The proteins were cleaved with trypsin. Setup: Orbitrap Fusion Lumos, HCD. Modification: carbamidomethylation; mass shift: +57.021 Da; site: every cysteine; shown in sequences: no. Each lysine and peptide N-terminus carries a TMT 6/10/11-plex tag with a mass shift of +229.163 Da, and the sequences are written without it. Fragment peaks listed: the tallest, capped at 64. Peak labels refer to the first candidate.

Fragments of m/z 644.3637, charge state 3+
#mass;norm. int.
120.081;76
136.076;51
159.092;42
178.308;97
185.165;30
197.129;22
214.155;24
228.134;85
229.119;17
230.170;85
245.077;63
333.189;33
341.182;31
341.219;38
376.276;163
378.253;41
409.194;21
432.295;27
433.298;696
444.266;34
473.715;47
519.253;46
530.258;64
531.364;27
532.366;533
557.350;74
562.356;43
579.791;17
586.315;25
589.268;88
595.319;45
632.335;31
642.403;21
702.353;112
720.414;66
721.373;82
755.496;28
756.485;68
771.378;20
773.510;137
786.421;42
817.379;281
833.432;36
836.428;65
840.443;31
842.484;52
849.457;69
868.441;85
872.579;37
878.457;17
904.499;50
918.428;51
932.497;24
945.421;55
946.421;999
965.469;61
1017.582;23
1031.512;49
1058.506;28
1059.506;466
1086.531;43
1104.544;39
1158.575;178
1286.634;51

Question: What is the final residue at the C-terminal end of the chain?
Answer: Lysine (K).

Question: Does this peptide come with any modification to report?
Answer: Yes. The peptide carries the following: deamidation on N5.

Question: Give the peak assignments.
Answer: 946.42: b6 | 433.30: y2 | 532.37: y3 | 1059.51: b7 | 817.38: b5 | 1158.58: b8 | 376.28: y1 | 773.51: y5 | 702.35: b4 | 589.27: b3 | 230.17: cleaved tag | 228.13: internal-VQ | 756.49: y5-NH3 | 720.41: y11-H2O++ | 245.08: internal-N(deam)E | 918.43: a6 | 1286.63: b9 | 1031.51: a7 | 341.22: internal-IVQ | 872.58: y6 | 229.12: internal-DL

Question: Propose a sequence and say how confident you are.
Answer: {"EDDLN(deam)EIVQLVGK": "almost certain"}

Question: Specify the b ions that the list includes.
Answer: b3, b4, b5, b6, b7, b8 and b9.